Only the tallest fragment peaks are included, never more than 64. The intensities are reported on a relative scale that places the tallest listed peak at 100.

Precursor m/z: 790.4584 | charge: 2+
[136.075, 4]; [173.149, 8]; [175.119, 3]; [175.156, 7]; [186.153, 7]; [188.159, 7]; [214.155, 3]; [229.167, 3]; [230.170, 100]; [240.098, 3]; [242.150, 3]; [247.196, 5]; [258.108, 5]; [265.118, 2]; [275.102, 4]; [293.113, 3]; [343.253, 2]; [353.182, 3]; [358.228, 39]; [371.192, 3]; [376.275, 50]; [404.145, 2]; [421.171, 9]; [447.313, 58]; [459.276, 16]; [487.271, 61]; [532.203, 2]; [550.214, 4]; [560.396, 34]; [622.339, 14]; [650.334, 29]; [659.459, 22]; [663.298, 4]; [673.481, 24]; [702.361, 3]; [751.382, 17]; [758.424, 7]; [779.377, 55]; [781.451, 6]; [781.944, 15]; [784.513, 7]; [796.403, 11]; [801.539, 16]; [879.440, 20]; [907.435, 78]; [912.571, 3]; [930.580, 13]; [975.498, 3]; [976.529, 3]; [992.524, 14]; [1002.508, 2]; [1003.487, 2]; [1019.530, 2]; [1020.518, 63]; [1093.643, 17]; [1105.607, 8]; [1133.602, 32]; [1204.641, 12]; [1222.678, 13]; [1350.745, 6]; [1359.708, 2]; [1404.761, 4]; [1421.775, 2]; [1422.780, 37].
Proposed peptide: (+229.16)-QEYEQLIAK(+229.16) - 0.99
PTMs: a TMT 6/10/11-plex tag on the N-terminus and a TMT 6/10/11-plex tag on K9
Precursor mass error: -0.0 ppm
Explained intensity: 85%
Backbone bonds with an ion: 8 of 8
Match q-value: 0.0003
Protein's organism: Homo sapiens
Observed mass: 1578.902 Da
Stretches of unproven order: none
Marked peaks: {"376.275": "y1", "447.313": "y2", "560.396": "y3", "673.481": "y4", "801.539": "y5", "930.580": "y6", "1093.643": "y7", "1222.678": "y8", "358.228": "b1", "487.271": "b2", "650.334": "b3", "779.377": "b4", "907.435": "b5", "1020.518": "b6", "1133.602": "b7", "1204.641": "b8", "784.513": "y5-NH3", "912.571": "y6-H2O", "1002.508": "b6-H2O", "1003.487": "b6-NH3", "459.276": "a2", "622.339": "a3", "751.382": "a4", "879.440": "a5", "992.524": "a6", "1105.607": "a7", "781.451": "prec-H2O(2+)", "781.944": "prec-NH3(2+)", "214.155": "internal QL-CO", "240.098": "internal EQ-H2O", "242.150": "internal QL", "258.108": "internal EQ", "265.118": "internal EY-CO", "275.102": "internal EY-H2O", "293.113": "internal EY", "353.182": "internal EQL-H2O", "371.192": "internal EQL", "421.171": "internal YEQ", "550.214": "internal EYEQ", "136.075": "Imm-Y", "230.170": "tag ion"}

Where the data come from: Source organism: Mus musculus. Experimental condition: strain: C57BL/6J; genotype: wild type. Cleavage enzyme: trypsin. MS/MS acquired on Orbitrap Fusion Lumos.